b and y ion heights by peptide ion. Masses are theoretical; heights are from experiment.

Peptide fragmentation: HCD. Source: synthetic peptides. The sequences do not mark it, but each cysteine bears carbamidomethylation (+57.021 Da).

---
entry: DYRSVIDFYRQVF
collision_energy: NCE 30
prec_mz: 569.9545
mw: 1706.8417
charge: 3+
peaks:
  - m_z: 1087.5571
    rel_int: 8
    ann: "y_8"
  - m_z: 974.4730
    rel_int: 48
    ann: "y_7"
  - m_z: 859.4461
    rel_int: 33
    ann: "y_6"
  - m_z: 849.4101
    rel_int: 39
    ann: "b_7"
  - m_z: 771.8886
    rel_int: 43
    ann: "b_12(2+)"
  - m_z: 734.3832
    rel_int: 15
    ann: "b_6"
  - m_z: 722.3544
    rel_int: 58
    ann: "b_11(2+)"
  - m_z: 712.3777
    rel_int: 30
    ann: "y_5"
  - m_z: 658.3251
    rel_int: 25
    ann: "b_10(2+)"
  - m_z: 621.2991
    rel_int: 100
    ann: "b_5"
  - m_z: 549.3143
    rel_int: 15
    ann: "y_4"
  - m_z: 522.2307
    rel_int: 22
    ann: "b_4"
  - m_z: 265.1547
    rel_int: 4
    ann: "y_2"
  - m_z: 166.0863
    rel_int: 70
    ann: "y_1"

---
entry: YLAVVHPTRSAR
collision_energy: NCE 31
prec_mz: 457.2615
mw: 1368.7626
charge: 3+
peaks:
  - m_z: 687.3896
    rel_int: 5
    ann: "y_6"
  - m_z: 603.8569
    rel_int: 20
    ann: "y_11(2+)"
  - m_z: 547.3149
    rel_int: 100
    ann: "y_10(2+)"
  - m_z: 511.7963
    rel_int: 16
    ann: "y_9(2+)"
  - m_z: 462.2621
    rel_int: 15
    ann: "y_8(2+)"
  - m_z: 412.7279
    rel_int: 9
    ann: "y_7(2+)"
  - m_z: 348.1918
    rel_int: 3
    ann: "b_3"
  - m_z: 344.1985
    rel_int: 4
    ann: "y_6(2+)"
  - m_z: 277.1547
    rel_int: 8
    ann: "b_2"
  - m_z: 175.1190
    rel_int: 3
    ann: "y_1"

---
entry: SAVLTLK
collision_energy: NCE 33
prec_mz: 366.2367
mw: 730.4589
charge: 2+
peaks:
  - m_z: 644.4341
    rel_int: 14
    ann: "y_6"
  - m_z: 573.3970
    rel_int: 56
    ann: "y_5"
  - m_z: 474.3286
    rel_int: 66
    ann: "y_4"
  - m_z: 361.2445
    rel_int: 66
    ann: "y_3"
  - m_z: 260.1969
    rel_int: 94
    ann: "y_2"
  - m_z: 258.1448
    rel_int: 8
    ann: "b_3"
  - m_z: 159.0764
    rel_int: 66
    ann: "b_2"
  - m_z: 147.1128
    rel_int: 100
    ann: "y_1"

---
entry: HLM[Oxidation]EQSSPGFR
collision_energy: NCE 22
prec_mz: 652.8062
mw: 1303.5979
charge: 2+
peaks:
  - m_z: 1167.5463
    rel_int: 23
    ann: "y_10"
  - m_z: 1054.4623
    rel_int: 85
    ann: "y_9"
  - m_z: 907.4268
    rel_int: 25
    ann: "y_8"
  - m_z: 829.3509
    rel_int: 15
    ann: "b_7"
  - m_z: 778.3842
    rel_int: 17
    ann: "y_7"
  - m_z: 742.3188
    rel_int: 8
    ann: "b_6"
  - m_z: 655.2868
    rel_int: 11
    ann: "b_5"
  - m_z: 650.3256
    rel_int: 23
    ann: "y_6"
  - m_z: 584.2768
    rel_int: 30
    ann: "y_10(2+)"
  - m_z: 563.2936
    rel_int: 9
    ann: "y_5"
  - m_z: 527.2283
    rel_int: 10
    ann: "b_4"
  - m_z: 476.2616
    rel_int: 25
    ann: "y_4"
  - m_z: 398.1856
    rel_int: 7
    ann: "b_3"
  - m_z: 251.1503
    rel_int: 100
    ann: "b_2"
  - m_z: 175.1190
    rel_int: 8
    ann: "y_1"

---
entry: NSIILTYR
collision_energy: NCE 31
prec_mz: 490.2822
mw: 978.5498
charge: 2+
peaks:
  - m_z: 865.5142
    rel_int: 5
    ann: "y_7"
  - m_z: 778.4822
    rel_int: 33
    ann: "y_6"
  - m_z: 665.3981
    rel_int: 100
    ann: "y_5"
  - m_z: 552.3140
    rel_int: 57
    ann: "y_4"
  - m_z: 439.2299
    rel_int: 19
    ann: "y_3"
  - m_z: 428.2504
    rel_int: 2
    ann: "b_4"
  - m_z: 338.1823
    rel_int: 4
    ann: "y_2"
  - m_z: 315.1663
    rel_int: 23
    ann: "b_3"
  - m_z: 202.0822
    rel_int: 22
    ann: "b_2"
  - m_z: 175.1190
    rel_int: 6
    ann: "y_1"

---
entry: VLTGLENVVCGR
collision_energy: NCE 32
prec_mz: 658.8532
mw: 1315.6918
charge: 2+
peaks:
  - m_z: 1217.6307
    rel_int: 4
    ann: "y_11"
  - m_z: 1104.5466
    rel_int: 100
    ann: "y_10"
  - m_z: 1003.4990
    rel_int: 62
    ann: "y_9"
  - m_z: 946.4775
    rel_int: 20
    ann: "y_8"
  - m_z: 833.3934
    rel_int: 89
    ann: "y_7"
  - m_z: 826.4669
    rel_int: 2
    ann: "b_8"
  - m_z: 727.3985
    rel_int: 2
    ann: "b_7"
  - m_z: 704.3508
    rel_int: 70
    ann: "y_6"
  - m_z: 613.3555
    rel_int: 2
    ann: "b_6"
  - m_z: 609.3190
    rel_int: 2
    ann: "y_11(2+)"
  - m_z: 590.3079
    rel_int: 27
    ann: "y_5"
  - m_z: 552.7770
    rel_int: 8
    ann: "y_10(2+)"
  - m_z: 491.2395
    rel_int: 79
    ann: "y_4"
  - m_z: 484.3130
    rel_int: 4
    ann: "b_5"
  - m_z: 473.7424
    rel_int: 2
    ann: "y_8(2+)"
  - m_z: 392.1711
    rel_int: 41
    ann: "y_3"
  - m_z: 371.2289
    rel_int: 13
    ann: "b_4"
  - m_z: 314.2074
    rel_int: 10
    ann: "b_3"
  - m_z: 232.1404
    rel_int: 17
    ann: "y_2"
  - m_z: 213.1598
    rel_int: 61
    ann: "b_2"
  - m_z: 175.1190
    rel_int: 6
    ann: "y_1"

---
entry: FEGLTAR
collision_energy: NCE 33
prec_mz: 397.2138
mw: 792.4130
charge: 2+
peaks:
  - m_z: 646.3519
    rel_int: 37
    ann: "y_6"
  - m_z: 517.3093
    rel_int: 100
    ann: "y_5"
  - m_z: 460.2878
    rel_int: 5
    ann: "y_4"
  - m_z: 347.2037
    rel_int: 13
    ann: "y_3"
  - m_z: 334.1397
    rel_int: 5
    ann: "b_3"
  - m_z: 277.1183
    rel_int: 10
    ann: "b_2"
  - m_z: 246.1561
    rel_int: 5
    ann: "y_2"
  - m_z: 175.1190
    rel_int: 19
    ann: "y_1"

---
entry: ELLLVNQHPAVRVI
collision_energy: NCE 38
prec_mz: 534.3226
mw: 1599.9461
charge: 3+
peaks:
  - m_z: 1132.6586
    rel_int: 4
    ann: "y_10"
  - m_z: 1033.5901
    rel_int: 8
    ann: "y_9"
  - m_z: 919.5472
    rel_int: 4
    ann: "y_8"
  - m_z: 791.4886
    rel_int: 20
    ann: "y_7"
  - m_z: 679.9170
    rel_int: 3
    ann: "y_12(2+)"
  - m_z: 654.4297
    rel_int: 100
    ann: "y_6"
  - m_z: 623.3749
    rel_int: 9
    ann: "y_11(2+)"
  - m_z: 566.8329
    rel_int: 19
    ann: "y_10(2+)"
  - m_z: 558.3140
    rel_int: 4
    ann: "b_10(2+)"
  - m_z: 557.3770
    rel_int: 6
    ann: "y_5"
  - m_z: 522.7955
    rel_int: 3
    ann: "b_9(2+)"
  - m_z: 517.2987
    rel_int: 12
    ann: "y_9(2+)"
  - m_z: 486.3398
    rel_int: 4
    ann: "y_4"
  - m_z: 460.2773
    rel_int: 3
    ann: "y_8(2+)"
  - m_z: 396.2480
    rel_int: 10
    ann: "y_7(2+)"
  - m_z: 387.2714
    rel_int: 5
    ann: "y_3"
  - m_z: 356.2180
    rel_int: 3
    ann: "b_3"
  - m_z: 327.7185
    rel_int: 4
    ann: "y_6(2+)"
  - m_z: 243.1339
    rel_int: 18
    ann: "b_2"
  - m_z: 132.1019
    rel_int: 10
    ann: "y_1"

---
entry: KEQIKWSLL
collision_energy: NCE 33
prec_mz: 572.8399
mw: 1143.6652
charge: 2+
peaks:
  - m_z: 1016.5775
    rel_int: 30
    ann: "y_8"
  - m_z: 1013.5778
    rel_int: 16
    ann: "b_8"
  - m_z: 900.4938
    rel_int: 49
    ann: "b_7"
  - m_z: 887.5349
    rel_int: 24
    ann: "y_7"
  - m_z: 813.4617
    rel_int: 32
    ann: "b_6"
  - m_z: 759.4763
    rel_int: 24
    ann: "y_6"
  - m_z: 646.3923
    rel_int: 78
    ann: "y_5"
  - m_z: 627.3824
    rel_int: 70
    ann: "b_5"
  - m_z: 518.2973
    rel_int: 16
    ann: "y_4"
  - m_z: 507.2926
    rel_int: 38
    ann: "b_8(2+)"
  - m_z: 499.2875
    rel_int: 100
    ann: "b_4"
  - m_z: 450.7505
    rel_int: 38
    ann: "b_7(2+)"
  - m_z: 407.2345
    rel_int: 14
    ann: "b_6(2+)"
  - m_z: 386.2034
    rel_int: 38
    ann: "b_3"
  - m_z: 332.2180
    rel_int: 8
    ann: "y_3"
  - m_z: 258.1448
    rel_int: 38
    ann: "b_2"
  - m_z: 245.1860
    rel_int: 78
    ann: "y_2"
  - m_z: 132.1019
    rel_int: 49
    ann: "y_1"